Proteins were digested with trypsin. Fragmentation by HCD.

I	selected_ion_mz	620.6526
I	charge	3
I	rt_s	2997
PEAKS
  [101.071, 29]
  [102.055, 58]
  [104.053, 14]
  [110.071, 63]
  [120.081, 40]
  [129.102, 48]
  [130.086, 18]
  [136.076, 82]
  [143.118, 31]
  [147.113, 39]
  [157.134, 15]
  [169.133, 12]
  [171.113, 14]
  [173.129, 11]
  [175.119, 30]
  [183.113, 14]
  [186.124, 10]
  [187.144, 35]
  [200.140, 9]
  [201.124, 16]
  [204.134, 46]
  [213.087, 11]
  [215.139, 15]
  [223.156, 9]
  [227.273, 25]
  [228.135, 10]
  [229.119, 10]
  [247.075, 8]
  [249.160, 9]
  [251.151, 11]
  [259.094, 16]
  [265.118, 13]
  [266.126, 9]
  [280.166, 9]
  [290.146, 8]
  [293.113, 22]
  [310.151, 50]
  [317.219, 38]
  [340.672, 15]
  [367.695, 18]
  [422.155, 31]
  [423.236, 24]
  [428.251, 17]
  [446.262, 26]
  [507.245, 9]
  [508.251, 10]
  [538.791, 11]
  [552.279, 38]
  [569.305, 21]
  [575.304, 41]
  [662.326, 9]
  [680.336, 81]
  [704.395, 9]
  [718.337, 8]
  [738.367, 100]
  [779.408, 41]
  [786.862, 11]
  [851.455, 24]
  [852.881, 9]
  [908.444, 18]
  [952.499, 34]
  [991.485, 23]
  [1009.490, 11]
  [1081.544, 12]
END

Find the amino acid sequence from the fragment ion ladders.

The precursor has m/z 620.6526 and charge 3+, which gives a neutral mass of 1858.936 Da.

y series read C-terminus first; origin at water plus a proton (19.018):
y1 147.113: +128.095 = K
y2 204.134: +57.021 = G
y3 317.219: +113.085 = L/I
y4 446.262: +129.043 = E
y5 575.304: +129.042 = E
y6 738.367: +163.063 = Y
y7 851.455: +113.088 = L/I
y8 952.499: +101.044 = T
y9 1081.544: +129.045 = E
MH+ - last y ion: 778.40 = an unassigned stretch

With a proton (1.007) as the starting point, the b ladder from the N-terminus reads:
b? 310.151: +309.144 = an unassigned stretch
b? 423.236: +113.085 = L/I
b? 552.279: +129.043 = E
b? 680.336: +128.057 = Q
b? 779.408: +99.072 = V
b? 908.444: +129.036 = E
b? 1009.490: +101.046 = T

That gives [309.144 Da]LEQVETLYEELGK; these steps do not settle the rest. Any L could be I.

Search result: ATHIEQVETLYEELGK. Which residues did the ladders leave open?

309.144 Da is ATH, whose residues add up to 309.144.
Peptide mass: 1858.931 Da (calculated).

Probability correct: 99%
Matched peaks:
- 101.07: imm Q
- 102.06: imm E
- 110.07: imm H
- 129.10: y1-H2O
- 130.09: y1-NH3
- 136.08: imm Y
- 143.12: int(LG-CO)
- 147.11: y1
- 171.11: int(LG)
- 186.12: y2-H2O
- 187.14: int(TL-CO)
- 200.14: int(QV-CO)
- 201.12: int(VE-CO)
- 204.13: y2
- 215.14: int(TL)
- 223.16: int(HI-CO)
- 228.14: int(QV)
- 229.12: int(VE)
- 251.15: int(HI)
- 259.09: int(EE)
- 265.12: int(YE-CO)
- 293.11: int(YE)
- 310.15: b3
- 317.22: y3
- 340.67: b6^2
- 422.16: int(YEE)
- 423.24: b4
- 428.25: y4-H2O
- 446.26: y4
- 507.25: int(ETLY)
- 508.25: int(HIEQ)
- 552.28: b5
- 575.30: y5
- 662.33: b6-H2O
- 680.34: b6
- 738.37: y6
- 779.41: b7
- 851.46: y7
- 908.44: b8
- 952.50: y8
- 991.49: b9-H2O
- 1009.49: b9
- 1081.54: y9